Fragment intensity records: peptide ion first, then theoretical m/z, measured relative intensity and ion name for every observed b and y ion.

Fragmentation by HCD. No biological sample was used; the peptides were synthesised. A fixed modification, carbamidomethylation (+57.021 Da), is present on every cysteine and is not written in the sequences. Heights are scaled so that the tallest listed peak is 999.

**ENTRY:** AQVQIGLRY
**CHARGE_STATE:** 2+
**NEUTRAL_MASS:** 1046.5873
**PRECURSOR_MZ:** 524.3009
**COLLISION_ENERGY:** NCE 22
182.081 : 60 y1
200.103 : 819 b2
299.171 : 310 b3
338.182 : 110 y2
375.219 : 20 y6 2+
424.753 : 180 y7 2+
427.230 : 140 b4
433.764 : 200 b8 2+
451.266 : 60 y3
488.782 : 70 y8 2+
508.288 : 569 y4
540.314 : 180 b5
597.336 : 30 b6
621.372 : 380 y5
710.420 : 40 b7
749.430 : 679 y6
848.499 : 999 y7
866.521 : 30 b8
//

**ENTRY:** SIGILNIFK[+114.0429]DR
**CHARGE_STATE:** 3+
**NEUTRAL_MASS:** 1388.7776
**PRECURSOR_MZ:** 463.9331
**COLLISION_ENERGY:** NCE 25
175.119 : 60 y1
201.123 : 430 b2
258.145 : 80 b3
290.146 : 140 y2
340.180 : 90 y4 2+
371.229 : 40 b4
396.722 : 50 y5 2+
453.743 : 110 y6 2+
484.313 : 30 b5
510.285 : 549 y7 2+
532.284 : 390 y3
566.827 : 70 y8 2+
595.338 : 789 y9 2+
598.356 : 60 b6
651.880 : 20 y10 2+
679.352 : 999 y4
711.440 : 30 b7
792.436 : 270 y5
906.479 : 390 y6
1019.563 : 120 y7
//

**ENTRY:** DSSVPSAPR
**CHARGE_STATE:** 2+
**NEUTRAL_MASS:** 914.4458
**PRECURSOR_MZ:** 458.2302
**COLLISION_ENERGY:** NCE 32
203.066 : 30 b2
264.150 : 160 y5 2+
272.172 : 20 y2
290.098 : 50 b3
343.209 : 20 y3
430.241 : 60 y4
527.294 : 999 y5
626.362 : 40 y6
713.394 : 60 y7
//

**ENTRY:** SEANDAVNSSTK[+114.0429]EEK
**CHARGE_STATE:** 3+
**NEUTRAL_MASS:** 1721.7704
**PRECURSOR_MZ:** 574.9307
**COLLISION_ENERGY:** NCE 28
147.113 : 70 y1
217.082 : 999 b2
276.155 : 100 y2
288.119 : 150 b3
374.695 : 40 y5 2+
402.162 : 40 b4
405.198 : 100 y3
418.211 : 50 y6 2+
461.727 : 90 y7 2+
517.189 : 100 b5
518.749 : 200 y8 2+
568.283 : 110 y9 2+
588.226 : 170 b6
603.802 : 100 y10 2+
647.336 : 140 y4
661.315 : 150 y11 2+
687.294 : 70 b7
718.337 : 220 y12 2+
724.318 : 20 b13 2+
748.384 : 230 y5
753.855 : 889 y13 2+
801.337 : 30 b8
818.376 : 40 y14 2+
835.416 : 320 y6
922.448 : 380 y7
1036.491 : 659 y8
1135.559 : 160 y9
1206.596 : 40 y10
1321.623 : 20 y11
//

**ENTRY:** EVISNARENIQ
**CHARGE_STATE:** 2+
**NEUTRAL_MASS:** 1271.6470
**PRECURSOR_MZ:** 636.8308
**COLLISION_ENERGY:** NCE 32
229.118 : 390 b2
342.202 : 40 b3
429.234 : 10 b4
614.314 : 10 b6
659.347 : 270 y5
730.384 : 320 y6
844.427 : 330 y7
931.459 : 999 y8
1044.543 : 390 y9
//

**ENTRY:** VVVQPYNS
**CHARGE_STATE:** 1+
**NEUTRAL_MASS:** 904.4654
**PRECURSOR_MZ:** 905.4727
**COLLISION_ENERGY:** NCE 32
199.144 : 430 b2
220.093 : 160 y2
298.213 : 190 b3
383.156 : 130 y3
480.209 : 999 y4
608.267 : 100 y5
//

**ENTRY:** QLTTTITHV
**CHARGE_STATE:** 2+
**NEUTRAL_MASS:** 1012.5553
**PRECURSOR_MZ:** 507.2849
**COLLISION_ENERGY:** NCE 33
118.086 : 110 y1
242.150 : 180 b2
255.145 : 999 y2
343.198 : 80 b3
356.193 : 749 y3
448.745 : 140 b8 2+
469.277 : 290 y4
570.325 : 519 y5
671.372 : 360 y6
772.420 : 699 y7
885.504 : 80 y8
//

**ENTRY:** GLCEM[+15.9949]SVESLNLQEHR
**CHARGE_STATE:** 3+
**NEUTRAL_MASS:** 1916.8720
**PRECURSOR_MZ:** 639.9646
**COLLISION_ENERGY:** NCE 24
171.113 : 140 b2
175.119 : 30 y1
312.178 : 30 y2
331.143 : 120 b3
341.685 : 20 y5 2+
398.707 : 20 y6 2+
441.220 : 40 y3
460.186 : 10 b4
498.765 : 40 y8 2+
563.286 : 60 y9 2+
569.279 : 70 y4
607.221 : 20 b5
612.820 : 50 y10 2+
656.336 : 170 y11 2+
682.363 : 30 y5
729.854 : 240 y12 2+
794.375 : 480 y13 2+
796.406 : 70 y6
874.391 : 999 y14 2+
909.490 : 10 y7
996.522 : 40 y8
1125.565 : 50 y9
1311.665 : 10 y11
//

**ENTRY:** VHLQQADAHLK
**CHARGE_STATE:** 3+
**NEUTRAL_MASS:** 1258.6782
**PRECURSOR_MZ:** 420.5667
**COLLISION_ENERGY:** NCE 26
147.113 : 100 y1
199.132 : 50 y3 2+
234.650 : 250 y4 2+
237.135 : 769 b2
239.642 : 170 b4 2+
260.197 : 160 y2
292.164 : 110 y5 2+
303.672 : 150 b5 2+
327.682 : 110 y6 2+
339.190 : 20 b6 2+
350.219 : 370 b3
391.711 : 10 y7 2+
397.256 : 210 y3
455.741 : 30 y8 2+
468.293 : 410 y4
478.277 : 460 b4
500.752 : 50 b9 2+
512.283 : 80 y9 2+
580.812 : 120 y10 2+
583.320 : 999 y5
606.336 : 380 b5
654.357 : 589 y6
677.373 : 20 b6
782.416 : 140 y7
792.400 : 50 b7
863.437 : 40 b8
910.474 : 20 y8
//

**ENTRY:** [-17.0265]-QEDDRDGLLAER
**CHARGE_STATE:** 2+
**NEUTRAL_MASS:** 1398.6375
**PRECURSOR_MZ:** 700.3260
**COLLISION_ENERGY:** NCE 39
175.119 : 999 y1
241.082 : 160 b2
304.162 : 130 y2
356.109 : 90 b3
371.636 : 10 b6 2+
375.199 : 320 y3
465.262 : 589 y8 2+
471.136 : 40 b4
488.283 : 300 y4
522.775 : 639 y9 2+
580.289 : 70 y10 2+
601.367 : 90 y5
627.237 : 80 b5
658.388 : 569 y6
742.264 : 170 b6
773.415 : 320 y7
799.285 : 180 b7
912.369 : 270 b8
1025.453 : 160 b9
1096.491 : 80 b10
1225.533 : 70 b11
//